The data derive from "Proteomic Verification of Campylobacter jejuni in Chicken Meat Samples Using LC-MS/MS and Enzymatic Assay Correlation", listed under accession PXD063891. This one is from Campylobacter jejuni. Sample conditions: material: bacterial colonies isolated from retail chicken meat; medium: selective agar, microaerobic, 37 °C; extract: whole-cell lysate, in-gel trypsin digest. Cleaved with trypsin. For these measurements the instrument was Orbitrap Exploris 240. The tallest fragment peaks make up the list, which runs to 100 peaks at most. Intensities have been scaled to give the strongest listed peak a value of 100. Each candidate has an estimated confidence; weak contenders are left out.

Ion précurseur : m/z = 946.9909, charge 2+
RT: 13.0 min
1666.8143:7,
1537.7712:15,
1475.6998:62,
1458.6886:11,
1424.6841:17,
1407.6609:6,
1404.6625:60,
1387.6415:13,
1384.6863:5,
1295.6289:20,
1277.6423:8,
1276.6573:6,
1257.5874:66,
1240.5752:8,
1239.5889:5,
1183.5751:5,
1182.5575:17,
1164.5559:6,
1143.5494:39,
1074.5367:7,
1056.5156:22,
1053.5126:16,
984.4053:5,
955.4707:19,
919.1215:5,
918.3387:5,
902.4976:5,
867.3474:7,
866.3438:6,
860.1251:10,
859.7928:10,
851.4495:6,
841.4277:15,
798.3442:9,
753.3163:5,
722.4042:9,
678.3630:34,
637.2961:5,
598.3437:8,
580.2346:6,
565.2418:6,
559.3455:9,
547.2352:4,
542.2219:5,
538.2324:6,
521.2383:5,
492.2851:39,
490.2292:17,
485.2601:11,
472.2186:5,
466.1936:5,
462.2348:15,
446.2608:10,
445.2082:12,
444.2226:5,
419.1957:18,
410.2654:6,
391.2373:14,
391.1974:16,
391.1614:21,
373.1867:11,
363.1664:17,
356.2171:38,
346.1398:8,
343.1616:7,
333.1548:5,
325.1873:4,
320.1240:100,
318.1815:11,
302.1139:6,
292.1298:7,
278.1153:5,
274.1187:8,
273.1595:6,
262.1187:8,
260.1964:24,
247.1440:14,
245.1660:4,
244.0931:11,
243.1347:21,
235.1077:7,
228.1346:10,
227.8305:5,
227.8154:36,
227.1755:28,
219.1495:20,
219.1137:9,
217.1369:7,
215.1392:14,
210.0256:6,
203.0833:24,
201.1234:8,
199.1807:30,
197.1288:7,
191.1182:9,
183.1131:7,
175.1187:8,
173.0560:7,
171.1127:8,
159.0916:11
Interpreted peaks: 260.1964 (y2 +KL), 446.2608 (y4 +GE), 559.3455 (y5 +L), 722.4042 (y6 +Y), 851.4495 (y7 +E), 1053.5126 (y9 +SD), 1182.5575 (y10 +E), 1295.6289 (y11 +L), 1424.6841 (y12 +E), 1537.7712 (y13 +I), 1666.8143 (y14 +E), 227.1755 (b2 +LL), 356.2171 (b3 +E), 598.3437 (b5 +IE), 1164.5559 (y10-H2O), 1277.6423 (y11-H2O), 1407.6609 (y12-NH3), 199.1807 (a2)
Top candidate: LLEIELESDEYLGEKL [99%]
PTMs: none; Chemical formula: C85H137N17O31; Matched intensity: 20%; Backbone bonds with an ion: 11 of 15; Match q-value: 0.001; Protein: Enolase (eno, Q5HSC1); Residues: 399-414; Taxon: Campylobacter jejuni